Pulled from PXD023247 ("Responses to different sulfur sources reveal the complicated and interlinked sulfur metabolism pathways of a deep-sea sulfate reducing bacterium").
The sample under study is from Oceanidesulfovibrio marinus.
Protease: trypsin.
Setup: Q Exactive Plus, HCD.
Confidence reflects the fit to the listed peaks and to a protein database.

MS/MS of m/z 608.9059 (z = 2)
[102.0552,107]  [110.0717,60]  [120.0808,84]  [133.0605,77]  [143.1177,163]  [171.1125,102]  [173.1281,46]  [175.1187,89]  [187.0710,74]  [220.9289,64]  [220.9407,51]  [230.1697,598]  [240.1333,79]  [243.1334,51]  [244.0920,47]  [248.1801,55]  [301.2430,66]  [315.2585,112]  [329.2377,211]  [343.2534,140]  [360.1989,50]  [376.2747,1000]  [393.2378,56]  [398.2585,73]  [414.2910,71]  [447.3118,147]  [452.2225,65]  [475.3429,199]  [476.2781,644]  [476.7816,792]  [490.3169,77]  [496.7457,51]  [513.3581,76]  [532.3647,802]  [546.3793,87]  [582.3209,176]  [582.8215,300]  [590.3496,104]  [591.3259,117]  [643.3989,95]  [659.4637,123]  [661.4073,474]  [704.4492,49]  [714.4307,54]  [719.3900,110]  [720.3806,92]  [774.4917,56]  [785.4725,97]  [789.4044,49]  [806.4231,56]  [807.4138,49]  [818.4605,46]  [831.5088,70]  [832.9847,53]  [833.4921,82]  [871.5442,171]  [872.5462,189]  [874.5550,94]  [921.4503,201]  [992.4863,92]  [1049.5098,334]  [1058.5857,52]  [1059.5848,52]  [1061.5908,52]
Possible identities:
* (tmt)-IAVLTGGK(tmt)	very likely
Modifications: a TMT 6/10/11-plex tag on the N-terminus and a TMT 6/10/11-plex tag on K8
Chemical formula: C50[13C]8H103N11[15N]2O14
Precursor error: +1.3 ppm
Intensity explained: 22%
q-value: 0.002
From protein: Chaperonin GroEL (groL, A0A6P1ZMB9)
Residues: 291-298
Neutral mass: 1215.797 Da
Interpreted peaks: y1 +K(tmt) 376.2747, y3 +GG 490.3169, y5 +LT 704.4492, y7 +AV 874.5550, b1 +(tmt)-I 343.2534, b2 +A 414.2910, b3 +V 513.3581, a1 315.2585, whole tag 230.1697